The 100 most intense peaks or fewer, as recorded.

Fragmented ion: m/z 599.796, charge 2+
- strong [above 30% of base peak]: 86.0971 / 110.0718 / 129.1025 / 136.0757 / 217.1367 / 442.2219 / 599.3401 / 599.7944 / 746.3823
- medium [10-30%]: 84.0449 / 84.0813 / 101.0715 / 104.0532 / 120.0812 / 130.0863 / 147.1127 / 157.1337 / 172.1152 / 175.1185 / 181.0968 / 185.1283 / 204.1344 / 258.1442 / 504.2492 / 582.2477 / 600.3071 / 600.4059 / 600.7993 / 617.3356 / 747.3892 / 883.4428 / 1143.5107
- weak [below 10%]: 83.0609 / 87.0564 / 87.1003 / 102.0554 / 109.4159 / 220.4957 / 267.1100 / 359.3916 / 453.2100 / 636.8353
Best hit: DSLHELSGGQR
Match confidence: 99%
Monoisotopic mass: 1197.5738 Da | Matched intensity: 51% | Bond coverage: 5 of 10 | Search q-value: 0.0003
Peak annotations: y1 at 175.1185 | y5 at 504.2492 | y6 at 617.3356 | y7 at 746.3823 | y8 at 883.4428 | y8(2+) at 442.2219 | b4 at 453.2100 | b5 at 582.2477 | parent(2+) at 599.7944 | int LSG at 258.1442 | int HE at 267.1100 | imm. E-H2O at 84.0449 | imm. L/I at 86.0971 | imm. Q at 101.0715 | imm. E at 102.0554 | imm. H at 110.0718 | imm. L/I 13C at 87.1003 | y7 13C at 747.3892

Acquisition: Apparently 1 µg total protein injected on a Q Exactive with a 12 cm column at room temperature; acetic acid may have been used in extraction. Enzyme: trypsin. The technique used to fragment the peptides was HCD.